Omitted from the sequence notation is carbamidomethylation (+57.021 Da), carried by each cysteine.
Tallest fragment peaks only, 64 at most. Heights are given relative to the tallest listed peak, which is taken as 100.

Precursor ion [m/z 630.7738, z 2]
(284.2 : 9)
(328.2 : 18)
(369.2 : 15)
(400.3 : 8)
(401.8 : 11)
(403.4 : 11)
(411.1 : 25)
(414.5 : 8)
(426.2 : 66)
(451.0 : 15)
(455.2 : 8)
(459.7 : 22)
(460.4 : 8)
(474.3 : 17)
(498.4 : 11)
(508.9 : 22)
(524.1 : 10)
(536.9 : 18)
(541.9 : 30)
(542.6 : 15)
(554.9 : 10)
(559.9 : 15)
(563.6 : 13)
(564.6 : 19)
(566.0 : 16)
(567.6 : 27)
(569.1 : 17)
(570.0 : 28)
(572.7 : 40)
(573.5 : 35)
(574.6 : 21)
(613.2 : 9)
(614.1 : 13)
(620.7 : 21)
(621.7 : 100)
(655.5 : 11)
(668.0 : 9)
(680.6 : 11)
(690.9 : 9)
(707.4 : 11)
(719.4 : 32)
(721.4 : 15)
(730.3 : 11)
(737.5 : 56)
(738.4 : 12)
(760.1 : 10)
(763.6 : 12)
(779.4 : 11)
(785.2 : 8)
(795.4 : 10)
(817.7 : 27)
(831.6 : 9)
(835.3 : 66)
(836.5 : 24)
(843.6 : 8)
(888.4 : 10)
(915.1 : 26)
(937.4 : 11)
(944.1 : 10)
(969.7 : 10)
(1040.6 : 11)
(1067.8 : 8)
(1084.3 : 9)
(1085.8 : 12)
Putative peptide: FPT[Phospho]PPGT[Phospho]QKK
ID confidence: 98%
Modified residues: phosphorylation on T3 and phosphorylation on T7
Elemental formula: C51H83N13O20P2
Calculated monoisotopic mass: 1259.5353 Da
Precursor mass error: -1.8 ppm
Share of listed intensity explained: 32%
Ion assignments: 621.7 is p-H2O(2+), 426.2 is b_3, 835.3 is y_7, 737.5 is y_7-H3PO4, 836.5 is y_7 isotope, 508.9 is y_8(2+) or b_9-H3PO4(2+), 328.2 is b_3-H3PO4, 721.4 is y_6-NH3, 403.4 is y_3, 888.4 is b_8-H3PO4

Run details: Recorded for this sample: organism: Chlamydomonas reinhardtii; material: cells; genotype: wild type; medium: photoautotrophic, nitrogen-deficient, air with 5% CO2. The proteins were cleaved with trypsin. The mass spectrometer used for acquisition was LTQ Orbitrap. Fragment m/z values are accurate only to about 0.5.